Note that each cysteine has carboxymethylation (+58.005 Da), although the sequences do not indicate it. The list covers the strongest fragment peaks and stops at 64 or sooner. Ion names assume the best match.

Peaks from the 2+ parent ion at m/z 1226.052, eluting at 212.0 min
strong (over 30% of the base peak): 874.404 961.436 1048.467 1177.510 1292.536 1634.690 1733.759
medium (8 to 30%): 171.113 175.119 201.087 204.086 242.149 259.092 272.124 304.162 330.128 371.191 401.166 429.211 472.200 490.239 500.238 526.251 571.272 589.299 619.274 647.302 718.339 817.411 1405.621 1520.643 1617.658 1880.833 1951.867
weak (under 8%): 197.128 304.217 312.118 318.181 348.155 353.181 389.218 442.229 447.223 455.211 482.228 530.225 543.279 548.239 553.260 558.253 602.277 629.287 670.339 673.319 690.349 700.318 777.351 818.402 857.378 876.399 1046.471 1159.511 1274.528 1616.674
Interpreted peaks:
m/z 171.113: b2
m/z 175.119: y1
m/z 201.087: internal AE
m/z 242.149: b3
m/z 259.092: internal EE
m/z 272.124: internal AAE
m/z 304.162: y2
m/z 312.118: internal AEE-18
m/z 318.181: internal AFV
m/z 330.128: internal AEE
m/z 348.155: internal EAF
m/z 353.181: b4-18
m/z 371.191: b4
m/z 401.166: internal AAEE
m/z 442.229: internal VNDI
m/z 447.223: internal EAFV
m/z 482.228: b5-18
m/z 490.239: y3
m/z 500.238: b5
m/z 543.279: a6
m/z 553.260: b6-18
m/z 571.272: b6
m/z 690.349: a7
m/z 718.339: b7
m/z 777.351: y6
m/z 817.411: b8
m/z 857.378: y7-17
m/z 874.404: y7
m/z 961.436: y8
m/z 1046.471: b10
m/z 1048.467: y9
m/z 1177.510: y10
m/z 1274.528: y11-18
m/z 1292.536: y11
m/z 1405.621: y12
m/z 1520.643: y13
m/z 1616.674: y14-18
m/z 1617.658: y14-17
m/z 1634.690: y14
m/z 1733.759: y15
m/z 1880.833: y16
m/z 1951.867: y17
Proposed peptide: VAAEEAFVNDIDESSPGTEWER (prob. 0.99)
Chemical formula: C105H155N27O41
Bond coverage: 18 of 21
Stretches of unproven order: V1-A2, G17-E19

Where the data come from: Species in the dataset: Callithrix jacchus and Mus musculus. Experimental condition: health: normal; time: adult; extract: postsynaptic density fraction. The digestion used trypsin. Which instrument and fragmentation? Q Exactive HF-X and HCD.